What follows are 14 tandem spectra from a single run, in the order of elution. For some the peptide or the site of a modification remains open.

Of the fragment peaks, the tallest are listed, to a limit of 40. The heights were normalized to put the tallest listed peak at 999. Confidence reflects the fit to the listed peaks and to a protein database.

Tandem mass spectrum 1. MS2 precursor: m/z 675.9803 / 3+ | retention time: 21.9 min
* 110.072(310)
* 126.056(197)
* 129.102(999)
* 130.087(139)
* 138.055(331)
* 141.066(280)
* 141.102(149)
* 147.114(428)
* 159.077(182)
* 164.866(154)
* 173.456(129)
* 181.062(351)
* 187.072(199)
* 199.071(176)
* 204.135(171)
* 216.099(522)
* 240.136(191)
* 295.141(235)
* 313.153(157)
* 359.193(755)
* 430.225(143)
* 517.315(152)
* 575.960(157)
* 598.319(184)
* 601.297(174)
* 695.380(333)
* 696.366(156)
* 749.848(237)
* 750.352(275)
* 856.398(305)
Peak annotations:
  110.072 imm H
  129.102 y1-H2O
  130.087 y1-NH3
  147.114 y1
  199.071 b2-NH3
  216.099 b2
  240.136 int(PAA)
  295.141 b3-H2O
  313.153 b3
  359.193 y3
  430.225 y4
  598.319 y6
  695.380 y7
  749.848 y14(2+)
  750.352 y14(2+)+i
Plausible peptides: {"SQPSQPSDHHETPPAAPDK": 0.90}
Elemental formula: C85H128N26O32
Bond coverage: 8 of 18
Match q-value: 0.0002

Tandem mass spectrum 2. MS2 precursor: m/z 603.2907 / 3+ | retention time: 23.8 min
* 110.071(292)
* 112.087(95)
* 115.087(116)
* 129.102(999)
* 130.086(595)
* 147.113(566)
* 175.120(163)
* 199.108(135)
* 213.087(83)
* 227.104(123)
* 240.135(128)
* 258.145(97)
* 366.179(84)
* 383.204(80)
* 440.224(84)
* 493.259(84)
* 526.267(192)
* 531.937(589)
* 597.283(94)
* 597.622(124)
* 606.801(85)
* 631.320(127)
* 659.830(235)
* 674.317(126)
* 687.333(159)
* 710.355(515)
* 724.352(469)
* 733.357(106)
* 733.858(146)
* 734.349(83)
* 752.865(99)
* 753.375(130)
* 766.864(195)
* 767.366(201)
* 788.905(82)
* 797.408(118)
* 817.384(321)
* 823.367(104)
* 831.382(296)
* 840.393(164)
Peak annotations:
  112.087 imm R-NH3
  129.102 y1-H2O
  130.086 y1-NH3
  147.113 y1
  258.145 y2-H2O
  383.204 int(PER)
  493.259 y9(2+)
  531.937 y14(3+)
  597.283 precursor-H2O(3+)
  597.622 precursor-NH3(3+)
  674.317 b12(2+)
  687.333 y6
  766.864 b14(2+)
  767.366 b14(2+)+i
  788.905 y14-NH3(2+)
  797.408 y14(2+)
  823.367 b7
  831.382 b15(2+)
Plausible peptides: {"(ac)-GDPERPEAARPEQGEK": 0.90}
Elemental formula: C74H118N24O29
Bond coverage: 6 of 15
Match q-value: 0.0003

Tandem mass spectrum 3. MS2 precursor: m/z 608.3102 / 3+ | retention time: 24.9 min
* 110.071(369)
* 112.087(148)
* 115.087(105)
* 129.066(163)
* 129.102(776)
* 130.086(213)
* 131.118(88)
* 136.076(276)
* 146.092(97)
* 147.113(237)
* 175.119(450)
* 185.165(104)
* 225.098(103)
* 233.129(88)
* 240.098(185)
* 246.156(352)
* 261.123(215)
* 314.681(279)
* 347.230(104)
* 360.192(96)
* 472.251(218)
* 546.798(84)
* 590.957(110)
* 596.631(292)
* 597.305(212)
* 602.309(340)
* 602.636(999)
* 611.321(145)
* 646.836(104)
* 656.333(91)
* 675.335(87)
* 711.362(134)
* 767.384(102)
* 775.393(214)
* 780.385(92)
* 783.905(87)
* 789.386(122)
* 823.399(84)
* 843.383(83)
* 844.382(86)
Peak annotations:
  112.087 imm R-NH3
  175.119 y1
  240.098 b2-NH3
  246.156 y2
  314.681 y5(2+)
  472.251 y4
  546.798 y9-NH3(2+)
  602.309 precursor-H2O(3+)
  602.636 precursor-NH3(3+)
  611.321 y5-NH3
  646.836 y11-NH3(2+)
  711.362 y12-NH3(2+)
  775.393 y13-NH3(2+)
  780.385 b13-H2O(2+)
  783.905 y13(2+)
  789.386 b13(2+)
  823.399 y7-NH3
Plausible peptides: {"QQQEAERLPDRPEAR": 0.90}
Elemental formula: C74H123N27O27
Bond coverage: 5 of 14
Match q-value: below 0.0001

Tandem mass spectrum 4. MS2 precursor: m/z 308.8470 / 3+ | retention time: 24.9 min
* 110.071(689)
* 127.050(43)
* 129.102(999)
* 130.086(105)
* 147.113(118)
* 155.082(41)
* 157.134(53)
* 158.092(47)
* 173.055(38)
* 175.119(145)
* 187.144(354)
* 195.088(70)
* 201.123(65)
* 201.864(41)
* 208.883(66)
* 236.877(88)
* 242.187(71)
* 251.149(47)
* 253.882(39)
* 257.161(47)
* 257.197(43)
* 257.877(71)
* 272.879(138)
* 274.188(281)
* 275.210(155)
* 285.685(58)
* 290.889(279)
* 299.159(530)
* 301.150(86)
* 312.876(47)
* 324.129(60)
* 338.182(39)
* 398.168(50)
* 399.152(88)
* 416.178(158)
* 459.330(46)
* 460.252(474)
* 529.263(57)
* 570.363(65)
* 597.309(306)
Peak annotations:
  110.071 imm H
  158.092 y1-NH3
  175.119 y1
  187.144 a2
  195.088 int(HG)
  251.149 int(LH)
  257.161 y2-NH3
  274.188 y2
  299.159 y5(2+)
  324.129 int(HGE)
  460.252 y4
  597.309 y5
Plausible peptides: {"ITLHGEVR": 0.99}
Elemental formula: C40H69N13O12
Bond coverage: 4 of 7
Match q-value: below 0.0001

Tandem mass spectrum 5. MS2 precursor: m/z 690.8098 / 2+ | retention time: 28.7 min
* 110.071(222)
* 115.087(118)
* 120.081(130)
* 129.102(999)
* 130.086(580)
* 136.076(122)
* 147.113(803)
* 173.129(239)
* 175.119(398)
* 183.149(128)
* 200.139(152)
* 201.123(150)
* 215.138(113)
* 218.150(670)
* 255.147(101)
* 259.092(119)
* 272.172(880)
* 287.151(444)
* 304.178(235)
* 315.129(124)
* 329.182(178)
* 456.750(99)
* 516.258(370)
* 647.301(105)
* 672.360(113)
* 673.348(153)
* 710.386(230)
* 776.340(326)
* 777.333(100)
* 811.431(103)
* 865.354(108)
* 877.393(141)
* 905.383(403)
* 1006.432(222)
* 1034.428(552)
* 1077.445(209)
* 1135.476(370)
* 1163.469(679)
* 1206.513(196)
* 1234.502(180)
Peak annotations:
  129.102 y1-H2O
  130.086 y1-NH3
  147.113 y1
  200.139 y2-H2O
  201.123 y2-NH3
  218.150 y2
  329.182 y3-H2O
  877.393 a10
  905.383 b10
  1006.432 a11
  1034.428 b11
  1135.476 a12
  1163.469 b12
  1206.513 a13
  1234.502 b13
Plausible peptides: {"DEASGSSVTAEEAK": 0.90}
Elemental formula: C54H89N15O27
Bond coverage: 4 of 13
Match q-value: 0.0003

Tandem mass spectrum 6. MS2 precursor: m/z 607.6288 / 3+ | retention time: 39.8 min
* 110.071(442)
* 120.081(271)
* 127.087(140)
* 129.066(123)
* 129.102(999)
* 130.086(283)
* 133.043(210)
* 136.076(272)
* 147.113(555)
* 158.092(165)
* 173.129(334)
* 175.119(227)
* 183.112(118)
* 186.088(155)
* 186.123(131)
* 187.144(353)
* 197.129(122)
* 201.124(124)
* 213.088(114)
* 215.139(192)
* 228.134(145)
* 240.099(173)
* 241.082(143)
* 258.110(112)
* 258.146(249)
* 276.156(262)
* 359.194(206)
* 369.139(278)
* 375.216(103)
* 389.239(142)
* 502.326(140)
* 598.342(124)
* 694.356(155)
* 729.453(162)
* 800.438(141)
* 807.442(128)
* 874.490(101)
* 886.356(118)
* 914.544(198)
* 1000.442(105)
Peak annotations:
  129.102 y1-H2O
  130.086 y1-NH3
  133.043 imm C(cam)
  147.113 y1
  800.438 y8
Plausible peptides: {"KLDSTGC(cam)VC(cam)PAGLSPMK": 0.60, "QREIKEEEM(ox)GPTTEK": 0.10}
Different peptides fit this precursor.

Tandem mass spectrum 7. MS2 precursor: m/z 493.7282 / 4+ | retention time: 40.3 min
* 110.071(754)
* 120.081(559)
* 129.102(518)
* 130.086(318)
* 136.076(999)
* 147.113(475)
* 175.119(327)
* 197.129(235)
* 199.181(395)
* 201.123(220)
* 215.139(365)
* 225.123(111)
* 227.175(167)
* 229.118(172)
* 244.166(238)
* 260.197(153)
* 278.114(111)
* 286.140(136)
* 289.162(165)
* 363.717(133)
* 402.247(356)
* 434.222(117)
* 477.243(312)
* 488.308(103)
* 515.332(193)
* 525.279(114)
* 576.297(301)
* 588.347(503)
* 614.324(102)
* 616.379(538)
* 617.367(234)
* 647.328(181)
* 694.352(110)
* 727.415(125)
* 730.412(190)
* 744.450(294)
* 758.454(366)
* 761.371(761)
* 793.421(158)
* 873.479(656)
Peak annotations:
  110.071 imm H
  129.102 y1-H2O
  130.086 y1-NH3
  136.076 imm Y
  147.113 y1
  260.197 y2
  278.114 b2
Plausible peptides: {"YNNPAMLHHMDQEMLK": 0.60}
Likely also present: IDGITIQAR (2+, m/z 493.79): y1 175.119, b2 229.118, b3 286.140, y5 588.347, y7 758.454, y8 873.479

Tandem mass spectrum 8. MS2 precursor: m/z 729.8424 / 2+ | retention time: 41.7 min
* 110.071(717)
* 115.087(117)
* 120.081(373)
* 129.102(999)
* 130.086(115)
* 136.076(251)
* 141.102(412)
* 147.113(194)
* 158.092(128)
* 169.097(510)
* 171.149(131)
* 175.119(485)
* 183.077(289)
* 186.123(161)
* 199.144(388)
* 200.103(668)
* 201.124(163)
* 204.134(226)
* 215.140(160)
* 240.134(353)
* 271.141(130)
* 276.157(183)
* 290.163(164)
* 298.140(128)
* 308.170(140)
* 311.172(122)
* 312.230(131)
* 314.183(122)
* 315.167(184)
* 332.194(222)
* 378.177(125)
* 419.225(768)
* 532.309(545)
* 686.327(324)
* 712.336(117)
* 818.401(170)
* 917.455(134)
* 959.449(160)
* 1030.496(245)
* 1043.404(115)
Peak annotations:
  158.092 y1-NH3
  175.119 y1
Plausible peptides: {"(ac)-AATAAEAAASGSGEPR": 0.50, "APEEQPM(ox)QAGSLGK": 0.15}
Different peptides fit this precursor.

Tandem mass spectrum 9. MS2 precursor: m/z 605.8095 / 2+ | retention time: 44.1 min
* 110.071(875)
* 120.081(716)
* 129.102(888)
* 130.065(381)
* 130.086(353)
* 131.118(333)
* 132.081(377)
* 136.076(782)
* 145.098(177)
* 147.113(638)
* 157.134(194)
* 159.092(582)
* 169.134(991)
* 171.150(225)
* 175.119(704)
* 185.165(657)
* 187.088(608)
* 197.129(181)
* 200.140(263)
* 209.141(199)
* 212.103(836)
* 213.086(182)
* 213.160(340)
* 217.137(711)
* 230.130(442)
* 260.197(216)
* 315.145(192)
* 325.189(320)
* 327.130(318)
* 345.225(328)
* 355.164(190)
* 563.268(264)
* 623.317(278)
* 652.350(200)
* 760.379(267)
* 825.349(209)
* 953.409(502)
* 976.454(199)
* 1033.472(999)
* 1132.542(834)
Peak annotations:
  129.102 y1-H2O
  130.086 y1-NH3
  136.076 imm Y
  147.113 y1
  260.197 y2
Plausible peptides: {"LC(cam)QLSYADIK": 0.60}
Likely also present: IMDPNIVGSEHYDVAR (3+, m/z 605.96): y1 175.119, y3 345.225, y5 623.317, y6 760.379, y8 976.454, y9 1033.472, y10 1132.542

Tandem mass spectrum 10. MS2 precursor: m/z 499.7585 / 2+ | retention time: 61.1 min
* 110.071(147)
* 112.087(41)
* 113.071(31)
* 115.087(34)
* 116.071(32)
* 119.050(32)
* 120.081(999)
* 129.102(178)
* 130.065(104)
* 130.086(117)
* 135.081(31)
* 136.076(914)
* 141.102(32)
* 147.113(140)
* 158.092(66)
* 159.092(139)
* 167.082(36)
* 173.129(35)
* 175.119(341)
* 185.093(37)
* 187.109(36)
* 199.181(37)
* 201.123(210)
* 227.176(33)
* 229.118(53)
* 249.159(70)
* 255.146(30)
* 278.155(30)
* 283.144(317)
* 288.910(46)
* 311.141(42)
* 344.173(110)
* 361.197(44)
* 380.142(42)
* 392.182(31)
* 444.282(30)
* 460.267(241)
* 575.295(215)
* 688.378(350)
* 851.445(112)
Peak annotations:
  112.087 imm R-NH3
  120.081 imm F
  136.076 imm Y
  158.092 y1-NH3
  159.092 imm W
  175.119 y1
  201.123 int(ID-CO)
  229.118 int(ID)
  283.144 a2
  311.141 b2
  344.173 y2-NH3
  361.197 y2
  392.182 int(YID)
  460.267 y3
  575.295 y4
  688.378 y5
  851.445 y6
Plausible peptides: {"FYIDVWR": 0.99}
Elemental formula: C50H67N11O11
Bond coverage: 6 of 6
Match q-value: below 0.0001

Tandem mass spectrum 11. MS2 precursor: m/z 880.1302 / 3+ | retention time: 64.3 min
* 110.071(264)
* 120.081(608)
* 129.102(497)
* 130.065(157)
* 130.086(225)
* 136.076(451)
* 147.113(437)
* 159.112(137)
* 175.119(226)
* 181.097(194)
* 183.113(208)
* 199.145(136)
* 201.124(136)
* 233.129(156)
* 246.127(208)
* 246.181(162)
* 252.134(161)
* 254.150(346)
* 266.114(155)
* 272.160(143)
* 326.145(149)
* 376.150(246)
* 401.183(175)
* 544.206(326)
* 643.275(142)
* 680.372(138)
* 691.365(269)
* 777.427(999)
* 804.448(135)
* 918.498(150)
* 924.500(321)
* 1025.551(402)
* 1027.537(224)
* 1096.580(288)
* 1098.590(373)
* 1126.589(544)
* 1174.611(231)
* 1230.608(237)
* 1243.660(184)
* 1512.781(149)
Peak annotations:
  120.081 imm F
  175.119 y1
  254.150 int(ATV-H2O)
  272.160 int(ATV)
  680.372 y6
  777.427 y7
  924.500 y8
  1025.551 y9
  1027.537 b10
  1096.580 y10
  1098.590 a11
  1126.589 b11
  1243.660 y11
  1512.781 y14
Plausible peptides: {"ETVSQRPGATVPTAFATFPSSAFLR": 0.90}
Elemental formula: C119H184N32O36
Bond coverage: 9 of 24
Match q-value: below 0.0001

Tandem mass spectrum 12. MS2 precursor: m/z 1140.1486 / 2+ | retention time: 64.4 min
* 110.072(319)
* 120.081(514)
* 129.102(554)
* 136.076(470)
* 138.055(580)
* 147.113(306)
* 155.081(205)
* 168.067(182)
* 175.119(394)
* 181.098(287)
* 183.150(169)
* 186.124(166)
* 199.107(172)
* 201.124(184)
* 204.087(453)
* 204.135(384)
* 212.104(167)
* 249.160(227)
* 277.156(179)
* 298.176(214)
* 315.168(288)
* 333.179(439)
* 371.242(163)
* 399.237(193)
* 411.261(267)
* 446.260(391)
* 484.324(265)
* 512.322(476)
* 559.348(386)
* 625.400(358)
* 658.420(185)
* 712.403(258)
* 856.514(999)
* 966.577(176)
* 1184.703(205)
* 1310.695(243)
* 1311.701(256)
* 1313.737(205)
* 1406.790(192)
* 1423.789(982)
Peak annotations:
  129.102 y1-H2O
  147.113 y1
  181.098 int(PT-H2O)
  186.124 b2
  199.107 int(PT)
  201.124 int(TV)
  204.135 y2
  298.176 int(PTV)
  315.168 y3-H2O
  333.179 y3
  371.242 a4
  399.237 b4
  411.261 int(IPTV)
  446.260 y4
  484.324 a5
  512.322 b5
  559.348 y5
  625.400 b6
  658.420 y6
  712.403 b13(2+)
  856.514 y8
  966.577 b9
  1184.703 y11
  1310.695 b12
  1311.701 b12+i
  1313.737 y12
  1406.790 b13-NH3
  1423.789 b13
Plausible peptides: {"KGNVILQNVETNIPTVLIEGK": 0.99}
Elemental formula: C101H175N27O32
Bond coverage: 14 of 20
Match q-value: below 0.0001

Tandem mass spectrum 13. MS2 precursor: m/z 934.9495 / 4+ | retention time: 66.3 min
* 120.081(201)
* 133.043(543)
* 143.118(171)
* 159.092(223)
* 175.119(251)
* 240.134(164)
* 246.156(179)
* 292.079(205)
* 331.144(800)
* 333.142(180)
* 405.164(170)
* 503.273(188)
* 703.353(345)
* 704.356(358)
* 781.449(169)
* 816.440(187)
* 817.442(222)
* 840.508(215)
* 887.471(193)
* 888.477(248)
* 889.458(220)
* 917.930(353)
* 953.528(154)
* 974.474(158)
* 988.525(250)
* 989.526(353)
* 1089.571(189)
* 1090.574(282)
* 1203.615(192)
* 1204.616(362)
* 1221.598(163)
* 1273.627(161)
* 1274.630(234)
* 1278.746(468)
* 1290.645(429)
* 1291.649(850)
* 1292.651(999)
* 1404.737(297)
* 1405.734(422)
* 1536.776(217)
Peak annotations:
  120.081 imm F
  133.043 imm C(cam)
  159.092 imm W
  175.119 y1
  246.156 y2
  781.449 y6
  917.930 y16(2+)
  974.474 y17(2+)
  1221.598 y10
Plausible peptides: {"IAGTNAEVM(ox)PAQWEFQIGPC(cam)EGIHMGDHLWVAR": 0.60}

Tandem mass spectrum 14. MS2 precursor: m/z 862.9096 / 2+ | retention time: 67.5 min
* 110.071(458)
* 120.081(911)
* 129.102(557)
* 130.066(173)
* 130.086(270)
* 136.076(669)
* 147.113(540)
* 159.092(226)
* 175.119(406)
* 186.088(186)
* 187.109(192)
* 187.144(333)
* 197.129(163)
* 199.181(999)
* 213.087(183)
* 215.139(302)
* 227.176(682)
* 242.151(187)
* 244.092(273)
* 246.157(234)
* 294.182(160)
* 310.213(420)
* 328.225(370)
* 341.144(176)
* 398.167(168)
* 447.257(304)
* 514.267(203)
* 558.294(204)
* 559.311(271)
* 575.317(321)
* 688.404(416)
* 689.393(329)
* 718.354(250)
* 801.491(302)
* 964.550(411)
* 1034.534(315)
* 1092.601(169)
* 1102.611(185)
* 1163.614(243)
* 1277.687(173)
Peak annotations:
  120.081 imm F
  129.102 y1-H2O
  130.086 y1-NH3
  136.076 imm Y
  147.113 y1
  213.087 b2-H2O
  294.182 y2
  341.144 b3-H2O
  398.167 b4-H2O
  514.267 y4
Plausible peptides: {"ETQGFESATFLGYFK": 0.60}

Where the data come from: This sample is of Oryctolagus cuniculus origin. Sample conditions: material: brain-derived extracellular vesicles. Enzymatic digestion was performed using trypsin. The spectra were recorded on Orbitrap Exploris 240.